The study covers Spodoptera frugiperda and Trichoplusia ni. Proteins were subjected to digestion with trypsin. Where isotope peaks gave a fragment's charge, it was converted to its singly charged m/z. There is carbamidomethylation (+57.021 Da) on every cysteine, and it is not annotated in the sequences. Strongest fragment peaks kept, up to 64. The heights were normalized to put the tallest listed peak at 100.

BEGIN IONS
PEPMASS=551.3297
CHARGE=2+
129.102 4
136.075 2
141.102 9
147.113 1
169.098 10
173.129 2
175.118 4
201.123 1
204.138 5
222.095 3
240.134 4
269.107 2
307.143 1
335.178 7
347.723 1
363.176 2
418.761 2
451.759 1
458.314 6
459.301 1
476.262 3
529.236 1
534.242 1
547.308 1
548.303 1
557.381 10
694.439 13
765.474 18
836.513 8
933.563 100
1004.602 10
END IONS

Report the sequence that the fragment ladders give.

The uncharged mass of the precursor at m/z 551.3297 (2+) is 1100.645 Da.

Stepping through the y ions from the C-terminus, beginning from water plus a proton (19.018):
y1 175.118: +156.100 = R
y? 458.314: +283.196 = a gap (residues unknown)
y? 557.381: +99.067 = V
y? 694.439: +137.058 = H
y? 765.474: +71.035 = A
y? 836.513: +71.039 = A
y? 933.563: +97.050 = P
y? 1004.602: +71.039 = A
Delta mass, final y ion to intact peptide (MH+): 97.05 = P

So far the sequence reads PAPAAHV<283.196>R, with masses in place of the unread parts.

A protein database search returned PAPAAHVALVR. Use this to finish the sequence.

ALV weighs 283.190, for the gap of 283.196.
The whole peptide comes to 1100.645 Da, against 1100.645 measured.

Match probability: 99%
Marked peaks: a2 141.102 | b2 169.098 | y1 175.118 | internal-APA 240.134 | y6^2 347.723 | y8^2 418.761 | y4 458.314 | internal-PAAHV 476.262 | y5 557.381 | y6 694.439 | y7 765.474 | y8 836.513 | y9 933.563 | y10 1004.602